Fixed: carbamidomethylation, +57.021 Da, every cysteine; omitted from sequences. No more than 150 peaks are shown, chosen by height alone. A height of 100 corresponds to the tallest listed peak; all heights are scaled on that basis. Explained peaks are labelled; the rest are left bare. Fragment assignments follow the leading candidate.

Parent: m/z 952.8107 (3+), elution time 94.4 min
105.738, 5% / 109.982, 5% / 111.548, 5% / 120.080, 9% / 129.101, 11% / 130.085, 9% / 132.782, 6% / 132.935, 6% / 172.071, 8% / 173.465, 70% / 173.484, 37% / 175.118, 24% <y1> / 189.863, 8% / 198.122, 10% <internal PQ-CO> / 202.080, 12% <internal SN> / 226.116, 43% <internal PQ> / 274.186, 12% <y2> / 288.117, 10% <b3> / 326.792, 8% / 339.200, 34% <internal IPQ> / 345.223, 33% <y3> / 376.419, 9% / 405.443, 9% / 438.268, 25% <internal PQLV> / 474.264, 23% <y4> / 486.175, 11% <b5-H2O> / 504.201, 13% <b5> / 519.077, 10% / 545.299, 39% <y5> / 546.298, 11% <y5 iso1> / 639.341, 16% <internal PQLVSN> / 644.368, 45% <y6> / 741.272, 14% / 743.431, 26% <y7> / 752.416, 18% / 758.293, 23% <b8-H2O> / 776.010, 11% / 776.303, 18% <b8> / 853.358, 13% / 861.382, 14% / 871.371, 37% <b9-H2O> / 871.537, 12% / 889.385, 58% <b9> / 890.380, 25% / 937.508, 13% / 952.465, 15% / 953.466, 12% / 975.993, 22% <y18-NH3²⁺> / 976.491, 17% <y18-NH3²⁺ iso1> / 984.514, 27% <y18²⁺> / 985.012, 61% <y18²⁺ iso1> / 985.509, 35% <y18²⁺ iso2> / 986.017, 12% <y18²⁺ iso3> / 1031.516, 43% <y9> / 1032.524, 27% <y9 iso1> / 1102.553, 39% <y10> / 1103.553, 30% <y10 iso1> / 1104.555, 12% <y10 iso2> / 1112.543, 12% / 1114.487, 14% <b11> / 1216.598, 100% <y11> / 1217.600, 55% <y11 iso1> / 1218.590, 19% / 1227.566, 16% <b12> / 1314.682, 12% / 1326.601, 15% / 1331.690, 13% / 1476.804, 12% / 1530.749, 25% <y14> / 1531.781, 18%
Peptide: EGTDTSQGIPQLVSNINACQVVAEAVR, probability 99%
PTMs: only the fixed ones | Monoisotopic mass: 2855.4083 Da | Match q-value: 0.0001 | Precursor neutral mass: 2855.410 Da

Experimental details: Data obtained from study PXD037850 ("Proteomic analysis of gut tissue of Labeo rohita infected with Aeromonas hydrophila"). The origin of the sample is Labeo rohita. The protein sample was treated with trypsin for digestion. Which instrument and fragmentation? Orbitrap Fusion and HCD.